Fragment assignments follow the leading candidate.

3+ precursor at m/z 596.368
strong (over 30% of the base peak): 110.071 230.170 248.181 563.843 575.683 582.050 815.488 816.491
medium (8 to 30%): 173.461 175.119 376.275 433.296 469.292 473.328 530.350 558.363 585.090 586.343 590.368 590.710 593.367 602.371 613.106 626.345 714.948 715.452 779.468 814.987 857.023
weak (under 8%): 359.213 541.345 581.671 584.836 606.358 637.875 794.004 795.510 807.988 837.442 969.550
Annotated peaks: 376.28 is y1 +K(tmt), 602.37 is y3 +PE, 558.36 is y6^2+ +GVK(tmt), 714.95 is y9^2+ +ALE, 359.21 is b1 +(tmt)-E, 593.37 is b7^2+, 590.37 is prec-H2O^3+, 230.17 is tag ion, 715.45 is y9^2+ iso1
First choice: (tmt)-EALEGVK(tmt)PEK(tmt) 0.90
Modified residues: a TMT 6/10/11-plex tag on the N-terminus, a TMT 6/10/11-plex tag on K7 and a TMT 6/10/11-plex tag on K10
Chemical formula: C72[13C]12H142N15[15N]3O23
Calculated mass: 1786.0809 Da
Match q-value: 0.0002

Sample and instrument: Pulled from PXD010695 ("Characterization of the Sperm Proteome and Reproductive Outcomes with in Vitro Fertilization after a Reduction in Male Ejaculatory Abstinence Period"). Species: Homo sapiens. Sample details: material: sperm from semen; clinical group: normal. Protease: trypsin. The instrument in this experiment was Orbitrap Fusion; ions were fragmented by HCD.